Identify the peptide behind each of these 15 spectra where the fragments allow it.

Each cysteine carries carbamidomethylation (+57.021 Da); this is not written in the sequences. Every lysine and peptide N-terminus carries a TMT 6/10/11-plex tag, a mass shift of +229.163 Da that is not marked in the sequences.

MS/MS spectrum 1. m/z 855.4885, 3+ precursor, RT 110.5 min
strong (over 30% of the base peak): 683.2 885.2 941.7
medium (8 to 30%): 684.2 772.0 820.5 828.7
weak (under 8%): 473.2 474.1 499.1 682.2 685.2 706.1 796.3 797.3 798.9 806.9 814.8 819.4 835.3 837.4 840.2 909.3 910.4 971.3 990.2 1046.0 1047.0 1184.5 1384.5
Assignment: AVVPNQECDTQAILLPLPK
How sure: high
Mass error: -0.5 ppm
Bond coverage: 6 of 18
Precursor neutral mass: 2563.444 Da
Interpreted peaks:
y2	473.2
y2 M+1	474.1
b3	499.1
y4	683.2
y4 M+1	684.2
b12^2+	772.0
y5	796.3
y5 M+1	797.3
b13-H2O^2+	819.4
b13^2+	828.7
b14^2+	885.2
y6	909.3
y6 M+1	910.4
b15^2+	941.7
b17^2+	1047.0

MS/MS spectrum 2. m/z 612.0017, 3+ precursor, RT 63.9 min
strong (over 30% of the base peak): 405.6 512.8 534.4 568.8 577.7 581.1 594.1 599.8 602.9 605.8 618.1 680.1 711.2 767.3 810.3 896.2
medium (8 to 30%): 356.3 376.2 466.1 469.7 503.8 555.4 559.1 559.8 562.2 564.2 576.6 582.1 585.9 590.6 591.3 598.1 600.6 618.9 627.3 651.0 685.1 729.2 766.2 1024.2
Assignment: GPTLLVQESVDYQR
How sure: very high
Mass error: -0.1 ppm
Bond coverage: 9 of 13
Precursor neutral mass: 1832.983 Da
Interpreted peaks:
y3	466.1
b7^2+	469.7
y8-H2O^2+	503.8
y8^2+	512.8
b8^2+	534.4
y9^2+	562.2
b9-H2O^2+	568.8
b9^2+	577.7
y4	581.1
y4 M+1	582.1
b4	598.1
precursor-H2O^3+	605.8
b10^2+	627.3
y5	680.1
b11^2+	685.1
b5	711.2
b12^2+	766.2
y6	767.3
b6	810.3
y7	896.2
y8	1024.2

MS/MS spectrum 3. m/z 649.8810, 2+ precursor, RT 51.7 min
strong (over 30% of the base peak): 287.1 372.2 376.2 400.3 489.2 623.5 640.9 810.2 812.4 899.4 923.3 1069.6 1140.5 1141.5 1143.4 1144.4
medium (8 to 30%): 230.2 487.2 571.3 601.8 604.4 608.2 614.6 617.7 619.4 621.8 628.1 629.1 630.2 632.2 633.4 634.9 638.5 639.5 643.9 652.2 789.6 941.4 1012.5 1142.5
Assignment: GISCYLK
How sure: very high
Mass error: +0.4 ppm
Bond coverage: 6 of 6
Precursor neutral mass: 1297.747 Da
Interpreted peaks:
b1	287.1
a2	372.2
y1	376.2
b2	400.3
b3	487.2
y2	489.2
precursor-H2O^2+	640.9
y3	652.2
b5	810.2
y4	812.4
y5	899.4
b6	923.3
y6	1012.5

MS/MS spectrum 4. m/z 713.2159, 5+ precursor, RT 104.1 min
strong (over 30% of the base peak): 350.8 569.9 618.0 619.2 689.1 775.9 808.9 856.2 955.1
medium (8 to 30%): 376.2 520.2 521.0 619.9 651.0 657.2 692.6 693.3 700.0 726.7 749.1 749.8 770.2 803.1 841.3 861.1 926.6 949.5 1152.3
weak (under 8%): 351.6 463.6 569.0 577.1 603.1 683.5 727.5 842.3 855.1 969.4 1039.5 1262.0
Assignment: NLISPDLGVVFLNVPENLKDPEPNIK
How sure: very high
Mass error: +0.1 ppm
Bond coverage: 13 of 25
Precursor neutral mass: 3561.043 Da
Interpreted peaks:
y4^2+	350.8
y1	376.2
y6^2+	463.6
b8^2+	520.2
b9^2+ or b3	569.9
y3	603.1
y13^3+	651.0
b4	657.2
y14^3+	689.1
y8^2+ or y4	700.0
y15^3+	726.7
y16^3+	775.9
y17^3+	808.9
a6	841.3
b14^2+	856.2
y19^3+	861.1
y6 or y12^2+	926.6
b8	1039.5
y18^2+	1262.0

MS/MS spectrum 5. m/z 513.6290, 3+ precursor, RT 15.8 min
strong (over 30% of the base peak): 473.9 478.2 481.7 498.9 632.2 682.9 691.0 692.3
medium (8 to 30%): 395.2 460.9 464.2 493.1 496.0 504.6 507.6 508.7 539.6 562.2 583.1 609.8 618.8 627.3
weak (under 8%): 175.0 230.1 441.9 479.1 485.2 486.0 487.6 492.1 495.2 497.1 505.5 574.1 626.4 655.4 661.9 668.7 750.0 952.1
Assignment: KTTMASSAQR
How sure: very high
Mass error: -0.0 ppm
Bond coverage: 6 of 9
Precursor neutral mass: 1537.865 Da
Interpreted peaks:
y1	175.0
b3^2+	395.2
y4	460.9
b5^2+	496.0
precursor-H2O^3+	507.6
b6^2+	539.6
b7-H2O^2+	574.1
b7^2+	583.1
b8-H2O^2+	609.8
b8^2+ or y6	618.8
b9^2+	682.9
y7	750.0
y9	952.1

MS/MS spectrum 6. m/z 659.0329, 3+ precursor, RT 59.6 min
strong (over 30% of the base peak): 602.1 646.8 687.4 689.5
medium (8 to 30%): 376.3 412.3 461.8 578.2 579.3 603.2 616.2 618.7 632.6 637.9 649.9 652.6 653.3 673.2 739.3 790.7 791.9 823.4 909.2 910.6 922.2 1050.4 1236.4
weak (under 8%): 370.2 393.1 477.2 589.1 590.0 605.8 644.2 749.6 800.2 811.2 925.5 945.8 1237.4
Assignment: YPVYAVQWHPEK
How sure: very high
Mass error: -0.0 ppm
Bond coverage: 8 of 11
Precursor neutral mass: 1974.077 Da
Interpreted peaks:
y4^2+	370.2
y1	376.3
b1	393.1
b5^2+	412.3
b6^2+	461.8
b3	589.1
y3	602.1
y3 M+1	603.2
b8^2+	618.7
precursor-H2O^3+	653.3
b9^2+	687.4
y4	739.3
b11^2+	800.2
b5	823.4
b6	922.2
y5	925.5
b7	1050.4
b8	1236.4
b8 M+1	1237.4

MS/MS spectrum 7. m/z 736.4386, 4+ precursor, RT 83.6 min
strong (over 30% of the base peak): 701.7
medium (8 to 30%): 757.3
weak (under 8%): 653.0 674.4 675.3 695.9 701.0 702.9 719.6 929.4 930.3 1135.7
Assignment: KGEQELQEVKVEAIPNSK
How sure: high
Mass error: -0.2 ppm
Bond coverage: 3 of 17
Precursor neutral mass: 2941.725 Da
Interpreted peaks:
y4	674.4
y4 M+1	675.3
b12^3+	695.9
b13^3+	719.6
b14^3+	757.3

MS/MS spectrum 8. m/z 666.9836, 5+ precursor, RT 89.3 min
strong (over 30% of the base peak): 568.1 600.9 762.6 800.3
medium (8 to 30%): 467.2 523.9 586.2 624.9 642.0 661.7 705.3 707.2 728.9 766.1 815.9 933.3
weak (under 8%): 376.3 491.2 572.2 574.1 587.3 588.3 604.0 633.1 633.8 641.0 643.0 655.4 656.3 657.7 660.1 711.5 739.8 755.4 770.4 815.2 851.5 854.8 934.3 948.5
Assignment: LALENYITALQAVPPRPHHVFNMLK
How sure: very high
Mass error: -0.7 ppm
Bond coverage: 9 of 24
Precursor neutral mass: 3329.882 Da
Interpreted peaks:
y1	376.3
b6^2+	467.2
b7^2+	523.9
y12^3+	568.1
y13^3+	600.9
y14^3+	624.9
y16^3+	705.3
y17^3+	728.9
y18^3+	762.6
b12^2+	766.1
b5	770.4
y19^3+	800.3
b13^2+	815.9
y12^2+	851.5
b6	933.3
b6 M+1	934.3

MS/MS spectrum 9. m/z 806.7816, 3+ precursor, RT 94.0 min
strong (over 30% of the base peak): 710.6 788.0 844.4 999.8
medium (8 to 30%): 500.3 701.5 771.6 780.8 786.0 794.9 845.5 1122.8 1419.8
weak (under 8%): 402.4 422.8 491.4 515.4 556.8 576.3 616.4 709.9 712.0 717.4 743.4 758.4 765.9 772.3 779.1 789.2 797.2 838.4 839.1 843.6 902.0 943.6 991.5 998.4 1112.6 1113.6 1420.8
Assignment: AGGLSGATPGPPNLPGQTTIQVR
How sure: very high
Mass error: +0.0 ppm
Bond coverage: 10 of 22
Precursor neutral mass: 2417.323 Da
Interpreted peaks:
a4 or y9^2+	500.3
y4	515.4
y10^2+	556.8
y5	616.4
b14-H2O^2+	701.5
b14^2+	710.6
y6	717.4
b7	743.4
y15^2+	788.0
y16^2+	838.4
b8	844.4
y7	845.5
b18^2+	902.0
b10	998.4
y10	1112.6
b22^2+	1122.8
b14	1419.8

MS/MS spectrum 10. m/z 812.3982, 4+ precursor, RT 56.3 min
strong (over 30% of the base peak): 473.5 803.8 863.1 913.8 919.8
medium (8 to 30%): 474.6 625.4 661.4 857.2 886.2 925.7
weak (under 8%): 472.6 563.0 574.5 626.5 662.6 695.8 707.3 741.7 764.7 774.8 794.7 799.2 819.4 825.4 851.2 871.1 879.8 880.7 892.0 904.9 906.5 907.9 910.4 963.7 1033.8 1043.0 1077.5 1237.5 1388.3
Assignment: SKS[+79.9663]PADSGNDQDANGTSSSQLSTPK
How sure: low
Competing matches: SKSPADS[+79.9663]GNDQDANGTSSSQLSTPK - very low; S[+79.9663]KSPADSGNDQDANGTSSSQLSTPK - very low
Localization is not certain.
Precursor neutral mass: 3245.564 Da
Interpreted peaks for the first candidate:
y2	473.5
y2 M+1	474.6
b6^2+	563.0
y3	574.5
y4	661.4
y4 M+1	662.6
b11-H3PO4^2+	764.7
y5	774.8
b13-H3PO4^2+	857.2
b12^2+	871.1
b13^2+	906.5
b14^2+	963.7
b20^2+	1237.5

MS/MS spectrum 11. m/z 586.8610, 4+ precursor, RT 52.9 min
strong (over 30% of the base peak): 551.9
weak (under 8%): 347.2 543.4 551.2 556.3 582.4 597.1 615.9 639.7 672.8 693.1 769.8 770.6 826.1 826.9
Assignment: ALVTNKPVVSALHGAVPGR
How sure: high
Mass error: -0.3 ppm
Bond coverage: 3 of 18
Precursor neutral mass: 2343.415 Da
Interpreted peaks:
y7^2+	347.2
b6^2+	543.4
y6	556.3
b12^2+	826.9

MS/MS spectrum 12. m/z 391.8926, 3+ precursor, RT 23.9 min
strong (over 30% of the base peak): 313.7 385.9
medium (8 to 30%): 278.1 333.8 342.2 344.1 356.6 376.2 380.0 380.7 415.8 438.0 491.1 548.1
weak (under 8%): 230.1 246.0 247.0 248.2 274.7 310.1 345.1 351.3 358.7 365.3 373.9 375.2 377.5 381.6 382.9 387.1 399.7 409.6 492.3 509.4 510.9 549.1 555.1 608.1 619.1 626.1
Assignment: NPNAGDK
How sure: very high
Mass error: +0.4 ppm
Bond coverage: 5 of 6
Precursor neutral mass: 1172.656 Da
Interpreted peaks:
b3^2+	278.1
y4^2+	310.1
b4^2+	313.7
b5^2+	342.2
b1	344.1
y1	376.2
precursor-H2O^3+	385.9
y6^2+	415.8
y2	491.1
y2 M+1	492.3
y3	548.1
y3 M+1	549.1
b3	555.1

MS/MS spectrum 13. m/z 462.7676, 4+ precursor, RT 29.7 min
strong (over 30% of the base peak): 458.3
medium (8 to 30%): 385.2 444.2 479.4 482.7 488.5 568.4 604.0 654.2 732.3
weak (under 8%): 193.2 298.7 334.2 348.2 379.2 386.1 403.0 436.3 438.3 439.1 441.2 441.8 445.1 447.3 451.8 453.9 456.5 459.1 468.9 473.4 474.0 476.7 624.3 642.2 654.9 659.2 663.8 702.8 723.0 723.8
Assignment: TIPTACVRPTHPLR
How sure: very high
Mass error: +0.6 ppm
Bond coverage: 6 of 13
Precursor neutral mass: 1847.041 Da
Interpreted peaks:
y3	385.2
y3 M+1	386.1
b2	444.2
b2 M+1	445.1
precursor-H2O^4+	458.3
y8-H2O^2+	479.4
y8^2+	488.5
y9^2+	568.4
y10^2+	604.0
y11^2+	654.2
b11^2+	732.3

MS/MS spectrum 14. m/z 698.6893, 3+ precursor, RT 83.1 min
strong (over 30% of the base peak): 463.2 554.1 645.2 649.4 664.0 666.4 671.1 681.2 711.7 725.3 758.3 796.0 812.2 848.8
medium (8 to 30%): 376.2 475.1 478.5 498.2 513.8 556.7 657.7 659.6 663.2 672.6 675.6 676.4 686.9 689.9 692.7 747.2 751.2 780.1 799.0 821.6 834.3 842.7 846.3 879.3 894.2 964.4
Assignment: VNDTVLATSGYVFCYR
How sure: high
Mass error: +0.3 ppm
Bond coverage: 5 of 15
Precursor neutral mass: 2093.046 Da
Interpreted peaks:
y3	498.2
b9-H2O^2+	556.7
y4	645.2
precursor-H2O^3+	692.7
b12^2+	725.3
b5	758.3
b13^2+	799.0
b14^2+	879.3
y7	964.4

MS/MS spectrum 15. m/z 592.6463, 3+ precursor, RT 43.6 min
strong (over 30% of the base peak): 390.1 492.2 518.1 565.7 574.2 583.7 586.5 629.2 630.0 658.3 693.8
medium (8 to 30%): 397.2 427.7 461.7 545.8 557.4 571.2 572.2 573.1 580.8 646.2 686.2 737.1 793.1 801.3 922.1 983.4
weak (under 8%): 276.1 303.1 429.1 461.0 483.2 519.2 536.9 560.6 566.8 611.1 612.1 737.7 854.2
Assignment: AQSLGPAEFQGASQR
How sure: very high
Mass error: +0.3 ppm
Bond coverage: 11 of 14
Precursor neutral mass: 1774.917 Da
Interpreted peaks:
y2	303.1
y3	390.1
y7^2+	397.2
b7^2+	427.7
b2	429.1
y4	461.0
y8^2+	461.7
b8-H2O^2+	483.2
b8^2+	492.2
y5	518.1
y5 M+1	519.2
y10-H2O^2+	536.9
y10^2+	545.8
b9^2+	565.7
y11^2+	574.2
precursor-H2O^3+	586.5
b4-H2O	611.1
b4	629.2
b10^2+	630.0
y6	646.2
b11^2+	658.3
b5	686.2
b12^2+	693.8
b13^2+	737.1
y7	793.1
b14^2+	801.3
b7	854.2
y8	922.1
b8	983.4

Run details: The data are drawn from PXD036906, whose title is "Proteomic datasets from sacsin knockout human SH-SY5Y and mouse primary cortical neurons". The sample was prepared from Mus musculus. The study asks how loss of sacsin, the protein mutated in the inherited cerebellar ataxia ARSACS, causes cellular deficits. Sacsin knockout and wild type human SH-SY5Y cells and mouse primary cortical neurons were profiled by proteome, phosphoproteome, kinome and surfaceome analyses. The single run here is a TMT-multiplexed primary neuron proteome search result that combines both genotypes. Proteolysis was carried out with trypsin. Precursor fragmentation: CID. Low-resolution MS/MS; allow 0.5 m/z on fragment masses.